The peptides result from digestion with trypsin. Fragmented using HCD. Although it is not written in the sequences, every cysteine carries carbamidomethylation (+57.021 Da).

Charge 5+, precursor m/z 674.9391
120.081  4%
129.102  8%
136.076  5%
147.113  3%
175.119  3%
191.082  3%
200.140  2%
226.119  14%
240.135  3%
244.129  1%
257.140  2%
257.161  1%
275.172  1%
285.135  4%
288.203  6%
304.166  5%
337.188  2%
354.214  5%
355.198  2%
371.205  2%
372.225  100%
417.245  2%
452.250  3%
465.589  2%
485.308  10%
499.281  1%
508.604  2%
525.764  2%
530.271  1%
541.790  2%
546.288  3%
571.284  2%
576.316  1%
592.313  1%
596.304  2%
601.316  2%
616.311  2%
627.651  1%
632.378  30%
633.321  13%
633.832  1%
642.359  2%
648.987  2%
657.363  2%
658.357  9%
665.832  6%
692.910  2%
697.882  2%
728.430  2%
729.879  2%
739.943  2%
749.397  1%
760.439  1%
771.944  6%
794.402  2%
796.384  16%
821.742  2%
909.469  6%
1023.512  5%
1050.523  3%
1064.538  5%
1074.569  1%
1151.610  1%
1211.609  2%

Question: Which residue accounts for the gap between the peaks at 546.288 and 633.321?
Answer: The separation is 87.033, consistent with serine (S) at residue mass 87.032.

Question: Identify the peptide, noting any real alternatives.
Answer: RVDAENRLQTM(ox)KEELDFQKNIYSEELR (99%)

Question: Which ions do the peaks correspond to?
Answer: [(175.119, "y1 +R"), (288.203, "y2 +L"), (417.245, "y3 +E"), (546.288, "y4 +E"), (633.321, "y5 +S"), (796.384, "y6 +Y"), (909.469, "y7 +I"), (1023.512, "y8 +N"), (1151.610, "y9 +K"), (371.205, "b3 +RVD"), (571.284, "b5 +AE"), (541.790, "b9^2"), (592.313, "b10^2 +T"), (665.832, "b11^2 +M(ox)"), (729.879, "b12^2 +K"), (794.402, "b13^2 +E"), (648.987, "b16^3 +ELD"), (120.081, "b2-NH3^2"), (136.076, "Imm-Y")]